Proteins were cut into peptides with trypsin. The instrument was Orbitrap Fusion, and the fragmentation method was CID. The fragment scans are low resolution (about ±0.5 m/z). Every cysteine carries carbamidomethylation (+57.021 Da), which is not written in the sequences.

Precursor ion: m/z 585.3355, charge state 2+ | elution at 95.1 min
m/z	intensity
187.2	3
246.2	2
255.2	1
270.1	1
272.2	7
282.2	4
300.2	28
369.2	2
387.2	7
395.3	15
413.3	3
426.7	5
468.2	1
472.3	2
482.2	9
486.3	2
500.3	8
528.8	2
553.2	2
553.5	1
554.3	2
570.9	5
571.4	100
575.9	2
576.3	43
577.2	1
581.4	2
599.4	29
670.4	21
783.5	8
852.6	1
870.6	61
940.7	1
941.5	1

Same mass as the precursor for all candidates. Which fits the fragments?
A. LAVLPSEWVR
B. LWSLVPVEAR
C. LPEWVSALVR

Choose B, LWSLVPVEAR. b and y ions that find a matching peak: 3 for A, 10 for B and 3 for C.

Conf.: 99%
Marked peaks: 246.2 y2 | 571.4 y5 | 670.4 y6 | 783.5 y7 | 870.6 y8 | 300.2 b2 | 387.2 b3 | 500.3 b4 | 599.4 b5 | 554.3 y5-17 | 852.6 y8-18 | 426.7 y8-18^2 | 282.2 b2-18 | 369.2 b3-18 | 482.2 b4-18 | 581.4 b5-18 | 272.2 a2 | 576.3 precursor-18^2